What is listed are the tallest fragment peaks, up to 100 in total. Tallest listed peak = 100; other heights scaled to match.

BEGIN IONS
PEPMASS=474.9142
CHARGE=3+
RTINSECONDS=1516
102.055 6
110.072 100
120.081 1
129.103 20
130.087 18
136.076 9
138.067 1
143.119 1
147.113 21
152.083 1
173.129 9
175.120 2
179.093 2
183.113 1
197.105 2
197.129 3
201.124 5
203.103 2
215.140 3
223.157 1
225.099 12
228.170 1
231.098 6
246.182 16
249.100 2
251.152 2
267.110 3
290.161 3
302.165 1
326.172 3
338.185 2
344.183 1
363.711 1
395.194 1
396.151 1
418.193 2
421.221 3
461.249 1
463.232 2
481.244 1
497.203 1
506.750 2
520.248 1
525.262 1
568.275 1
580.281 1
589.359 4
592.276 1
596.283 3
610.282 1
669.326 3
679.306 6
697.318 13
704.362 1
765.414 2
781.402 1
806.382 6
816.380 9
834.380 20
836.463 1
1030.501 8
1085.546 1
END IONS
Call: HSLTEEHITEVK [0.99]
Modified residues: none | Chemical formula: C61H99N17O22 | Monoisotopic mass: 1421.7151 Da | Mass error: +4.0 ppm | Backbone bonds with an ion: 7 of 11 | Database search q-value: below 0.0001 | Source protein: Pyrroline-5-carboxylate reductase (proC, A0AAF1DBA4) | Location: 142-153
Ions assigned:
- 110.07: Imm-H
- 147.11: y1+
- 129.10: y1-H2O+
- 834.38: b7+
- 130.09: y1-NH3+
- 246.18: y2+
- 697.32: b6+
- 225.10: b2+
- 173.13: internal SL-CO
- 1030.50: b9-H2O+
- 806.38: a7+
- 231.10: internal TE
- 102.06: Imm-E
- 679.31: b6-H2O+
- 201.12: internal SL
- 589.36: y5+
- 197.13: internal LT-H2O
- 669.33: a6+
- 421.22: b4-H2O+
- 326.17: internal LTE-H2O
- 267.11: internal EH
- 215.14: internal LT
- 251.15: internal HI
- 249.10: internal EH-H2O
- 338.19: b3+
- 197.11: a2+
- 203.10: internal TE-CO
- 228.17: y2-H2O+
- 568.28: b5+
- 183.11: internal SL-H2O
- 344.18: internal LTE
- 481.24: internal EHIT
- 396.15: internal EEH
- 363.71: y6++
- 497.20: internal TEEH
- 580.28: b10-H2O++
- 1085.55: y9+
- 223.16: internal HI-CO

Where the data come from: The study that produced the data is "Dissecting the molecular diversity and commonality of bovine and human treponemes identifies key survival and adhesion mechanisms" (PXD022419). Sample conditions: material: cell pellet. Proteins were subjected to digestion with trypsin. MS used: Q Exactive.